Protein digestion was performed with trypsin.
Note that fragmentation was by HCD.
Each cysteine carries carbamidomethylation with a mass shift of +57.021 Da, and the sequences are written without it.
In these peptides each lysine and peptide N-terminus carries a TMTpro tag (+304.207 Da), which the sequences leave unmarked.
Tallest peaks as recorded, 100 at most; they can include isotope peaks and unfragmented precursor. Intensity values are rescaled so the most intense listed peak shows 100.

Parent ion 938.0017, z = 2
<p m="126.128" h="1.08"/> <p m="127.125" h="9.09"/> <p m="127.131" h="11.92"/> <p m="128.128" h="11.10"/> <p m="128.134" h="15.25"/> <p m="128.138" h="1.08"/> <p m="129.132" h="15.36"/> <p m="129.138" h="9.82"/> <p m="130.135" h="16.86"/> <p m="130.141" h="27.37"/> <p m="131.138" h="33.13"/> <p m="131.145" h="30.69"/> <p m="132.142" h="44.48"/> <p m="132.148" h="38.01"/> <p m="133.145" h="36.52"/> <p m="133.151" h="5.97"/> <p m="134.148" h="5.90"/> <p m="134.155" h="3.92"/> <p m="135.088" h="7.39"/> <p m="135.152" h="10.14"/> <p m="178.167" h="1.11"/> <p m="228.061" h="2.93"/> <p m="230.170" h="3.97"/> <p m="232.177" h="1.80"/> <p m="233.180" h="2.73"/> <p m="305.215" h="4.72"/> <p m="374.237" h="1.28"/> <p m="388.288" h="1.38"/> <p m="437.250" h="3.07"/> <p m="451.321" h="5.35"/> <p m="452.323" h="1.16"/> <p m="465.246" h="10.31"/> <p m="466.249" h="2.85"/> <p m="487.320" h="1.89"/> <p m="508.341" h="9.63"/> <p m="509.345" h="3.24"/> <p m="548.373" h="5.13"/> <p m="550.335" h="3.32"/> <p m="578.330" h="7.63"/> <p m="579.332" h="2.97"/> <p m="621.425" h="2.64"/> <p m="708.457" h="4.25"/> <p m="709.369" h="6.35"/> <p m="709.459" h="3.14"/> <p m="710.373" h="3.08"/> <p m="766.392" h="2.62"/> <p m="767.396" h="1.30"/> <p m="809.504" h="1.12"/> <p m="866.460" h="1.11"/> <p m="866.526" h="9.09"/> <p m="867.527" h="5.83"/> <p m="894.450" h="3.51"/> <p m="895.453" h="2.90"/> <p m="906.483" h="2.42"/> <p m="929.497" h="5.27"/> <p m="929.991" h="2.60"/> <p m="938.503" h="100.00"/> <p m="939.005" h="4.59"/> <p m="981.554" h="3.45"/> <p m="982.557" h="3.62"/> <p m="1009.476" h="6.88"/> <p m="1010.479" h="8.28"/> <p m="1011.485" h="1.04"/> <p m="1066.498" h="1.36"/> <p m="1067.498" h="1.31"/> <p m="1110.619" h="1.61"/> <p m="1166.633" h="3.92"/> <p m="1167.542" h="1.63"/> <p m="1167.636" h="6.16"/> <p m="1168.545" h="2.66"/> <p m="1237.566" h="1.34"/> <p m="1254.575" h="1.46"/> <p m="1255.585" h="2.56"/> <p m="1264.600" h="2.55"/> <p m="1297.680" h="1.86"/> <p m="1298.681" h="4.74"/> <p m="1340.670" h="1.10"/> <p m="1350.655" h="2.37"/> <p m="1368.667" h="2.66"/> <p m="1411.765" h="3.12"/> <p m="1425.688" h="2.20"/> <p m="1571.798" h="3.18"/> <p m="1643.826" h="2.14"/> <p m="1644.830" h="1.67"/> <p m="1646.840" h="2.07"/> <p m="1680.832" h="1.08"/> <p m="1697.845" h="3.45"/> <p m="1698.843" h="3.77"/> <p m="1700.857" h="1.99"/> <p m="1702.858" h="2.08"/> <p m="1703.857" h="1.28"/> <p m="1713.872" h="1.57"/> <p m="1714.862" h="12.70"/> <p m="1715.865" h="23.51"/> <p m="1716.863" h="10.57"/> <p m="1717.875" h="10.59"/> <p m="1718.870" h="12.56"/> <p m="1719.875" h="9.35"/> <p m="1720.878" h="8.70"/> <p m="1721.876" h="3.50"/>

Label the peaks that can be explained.
451.321 -> y1 | 508.341 -> y2 | 621.425 -> y3 | 708.457 -> y4 | 809.504 -> y5 | 866.526 -> y6 | 981.554 -> y7 | 1166.633 -> y9 | 1297.680 -> y10 | 465.246 -> b1 | 578.330 -> b2 | 709.369 -> b3 | 766.392 -> b4 | 894.450 -> b5 | 1009.476 -> b6 | 1066.498 -> b7 | 1167.542 -> b8 | 1254.575 -> b9 | 437.250 -> a1 | 550.335 -> a2 | 866.460 -> a5 | 305.215 -> intact tag | 126.128 -> tag reporter | 127.125 -> tag reporter | 127.131 -> tag reporter | 128.128 -> tag reporter | 128.134 -> tag reporter | 128.138 -> tag reporter | 129.132 -> tag reporter | 129.138 -> tag reporter | 130.135 -> tag reporter | 130.141 -> tag reporter | 131.138 -> tag reporter | 131.145 -> tag reporter | 132.142 -> tag reporter | 132.148 -> tag reporter | 133.145 -> tag reporter | 133.151 -> tag reporter | 134.148 -> tag reporter | 134.155 -> tag reporter | 135.152 -> tag reporter | 452.323 -> y1+i | 466.249 -> b1+i | 509.345 -> y2+i | 579.332 -> b2+i | 709.459 -> y4+i | 710.373 -> b3+i | 767.396 -> b4+i | 867.527 -> y6+i | 895.453 -> b5+i | 982.557 -> y7+i | 1010.479 -> b6+i | 1011.485 -> b6+2i | 1067.498 -> b7+i

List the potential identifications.
CIMGQDGTSLGK
Assignment confidence: very high, 99%
Lower-ranked matches: none found

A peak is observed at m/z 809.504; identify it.
The peak at m/z 809.504 is the ion y5, which here means the last 5 residues (TSLGK), charge 1+.